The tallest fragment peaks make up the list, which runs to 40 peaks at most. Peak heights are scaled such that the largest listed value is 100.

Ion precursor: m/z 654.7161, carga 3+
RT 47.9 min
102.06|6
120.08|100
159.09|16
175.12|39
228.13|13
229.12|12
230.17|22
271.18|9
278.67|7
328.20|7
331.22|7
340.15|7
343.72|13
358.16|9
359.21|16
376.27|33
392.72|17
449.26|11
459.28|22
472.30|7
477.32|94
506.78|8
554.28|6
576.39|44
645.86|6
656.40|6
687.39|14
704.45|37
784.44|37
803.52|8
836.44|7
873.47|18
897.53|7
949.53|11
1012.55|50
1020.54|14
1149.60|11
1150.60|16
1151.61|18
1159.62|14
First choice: (tmt)-QTPVELDFVQVTK(tmt)
Probability correct: 0.98
Theoretical neutral mass: 1961.1239 Da; Precursor error: +1.3 ppm; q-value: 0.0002; Source protein: Transcription termination/antitermination protein NusG (nusG, A0A6P1ZHB7); Position in protein: 186-198; Protein's organism: Oceanidesulfovibrio marinus
Fragment ions: 376.27 y1, 477.32 y2, 576.39 y3, 704.45 y4, 803.52 y5, 459.28 b2, 784.44 b5, 897.53 b6, 1012.55 b7, 1159.62 b8, 343.72 y4-H2O^2, 645.86 y9-NH3^2, 228.13 internal-VQ, 229.12 internal-VE, 340.15 internal-ELD-H2O, 358.16 internal-ELD, 554.28 internal-PVELD, 102.06 Imm-E, 120.08 Imm-F, 230.17 tag ion
Probable second peptide in the scan: (tmt)-ELSQWFLR (2+, m/z 654.37): 175.12 y1, 472.30 b2, 687.39 b4, 836.44 y6, 873.47 b5, 949.53 y7, 1020.54 b6

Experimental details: Sampled organism(s): Oceanidesulfovibrio marinus. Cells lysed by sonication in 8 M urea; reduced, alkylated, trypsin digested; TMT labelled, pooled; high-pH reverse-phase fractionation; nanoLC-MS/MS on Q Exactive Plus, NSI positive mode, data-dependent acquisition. Conditions of this sample: run type: fraction series; strain: CS1; material: cells. The digestion used trypsin. The instrument in this experiment was Q Exactive Plus; ions were fragmented by HCD.